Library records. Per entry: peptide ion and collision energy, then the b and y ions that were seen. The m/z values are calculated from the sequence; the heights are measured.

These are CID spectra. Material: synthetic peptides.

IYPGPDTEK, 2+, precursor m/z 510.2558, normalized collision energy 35
147.113(1%) [y1], 246.619(1%) [y4²⁺], 277.155(42%) [b2], 295.145(1%) [y5²⁺], 372.182(89%) [y7²⁺], 374.207(1%) [b3]
377.203(1%) [y3], 431.229(1%) [b4], 453.714(3%) [y8²⁺], 492.230(1%) [y4], 528.282(1%) [b5], 589.283(1%) [y5]
643.309(1%) [b6], 646.304(2%) [y6], 743.357(100%) [y7], 744.356(50%) [b7], 873.399(1%) [b8], 906.420(1%) [y8]

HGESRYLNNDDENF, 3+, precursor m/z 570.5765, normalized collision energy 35
166.086(10%) [y1], 195.088(1%) [b2], 206.085(1%) [b4²⁺], 280.129(15%) [y2], 284.135(3%) [b5²⁺], 324.130(1%) [b3]
365.667(3%) [b6²⁺], 409.172(2%) [y3], 411.162(1%) [b4], 524.199(7%) [y4], 536.252(18%) [b9²⁺], 567.263(1%) [b5]
639.226(1%) [y5], 650.284(1%) [y10²⁺], 651.279(43%) [b11²⁺], 693.800(1%) [y11²⁺], 715.800(100%) [b12²⁺], 730.327(1%) [b6]
753.269(1%) [y6], 758.321(1%) [y12²⁺], 786.832(1%) [y13²⁺], 843.411(1%) [b7], 867.312(1%) [y7], 957.454(1%) [b8]
980.396(1%) [y8], 1071.497(1%) [b9], 1143.459(1%) [y9], 1186.524(1%) [b10], 1430.593(1%) [b12]

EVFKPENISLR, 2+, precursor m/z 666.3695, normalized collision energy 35
229.118(3%) [b2], 288.203(1%) [y2], 301.171(1%) [b5²⁺], 366.206(1%) [y6²⁺], 375.235(2%) [y3], 376.187(3%) [b3]
414.732(2%) [y7²⁺], 422.714(1%) [b7²⁺], 478.780(11%) [y8²⁺], 479.256(11%) [b8²⁺], 488.319(1%) [y4], 504.282(1%) [b4]
552.314(10%) [y9²⁺], 601.848(10%) [y10²⁺], 602.362(10%) [y5], 730.377(1%) [b6], 731.405(2%) [y6], 828.457(100%) [y7]
844.420(1%) [b7], 956.552(6%) [y8], 957.504(2%) [b8], 1044.536(1%) [b9], 1103.621(3%) [y9], 1157.620(1%) [b10]
1202.689(1%) [y10]